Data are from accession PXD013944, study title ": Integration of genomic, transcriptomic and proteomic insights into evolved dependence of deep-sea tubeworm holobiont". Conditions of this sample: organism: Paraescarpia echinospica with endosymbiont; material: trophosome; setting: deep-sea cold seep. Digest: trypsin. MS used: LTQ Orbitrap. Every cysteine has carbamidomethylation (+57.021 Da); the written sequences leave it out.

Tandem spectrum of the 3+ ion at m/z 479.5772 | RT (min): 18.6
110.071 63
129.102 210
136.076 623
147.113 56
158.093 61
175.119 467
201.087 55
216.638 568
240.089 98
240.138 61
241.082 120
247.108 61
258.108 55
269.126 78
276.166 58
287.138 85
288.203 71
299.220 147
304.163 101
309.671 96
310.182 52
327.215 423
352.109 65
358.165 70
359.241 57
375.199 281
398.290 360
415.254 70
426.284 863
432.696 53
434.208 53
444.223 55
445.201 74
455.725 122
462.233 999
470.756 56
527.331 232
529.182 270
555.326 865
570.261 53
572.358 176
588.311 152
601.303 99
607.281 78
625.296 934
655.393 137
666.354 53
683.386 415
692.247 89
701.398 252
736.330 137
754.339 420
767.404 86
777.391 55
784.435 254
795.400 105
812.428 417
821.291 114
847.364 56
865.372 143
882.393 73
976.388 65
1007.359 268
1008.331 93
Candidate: RAVVEQEYSAER
P(correct): 0.99
Modifications: none; Molecular formula: C60H97N19O22; Precursor mass error: +2.9 ppm; Explained intensity: 70%; Backbone bonds with an ion: 9 of 11; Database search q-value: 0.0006; Observed mass: 1435.710 Da; Residues whose order the peaks leave open: R1-V3
Peak assignments: {"136.076": "Y immonium", "158.093": "y1-NH3", "175.119": "y1", "201.087": "int(AE)", "258.108": "int(EQ)", "287.138": "y2-NH3", "299.220": "a3", "304.163": "y2", "327.215": "b3", "375.199": "y3", "398.290": "a4", "426.284": "b4", "432.696": "y7-H2O^2", "444.223": "y4-H2O", "445.201": "y4-NH3", "462.233": "y4", "527.331": "a5", "555.326": "b5", "607.281": "y5-H2O", "625.296": "y5", "655.393": "a6", "666.354": "b6-NH3", "683.386": "b6", "736.330": "y6-H2O", "754.339": "y6", "784.435": "a7", "795.400": "b7-NH3", "812.428": "b7", "865.372": "y7-NH3", "882.393": "y7"}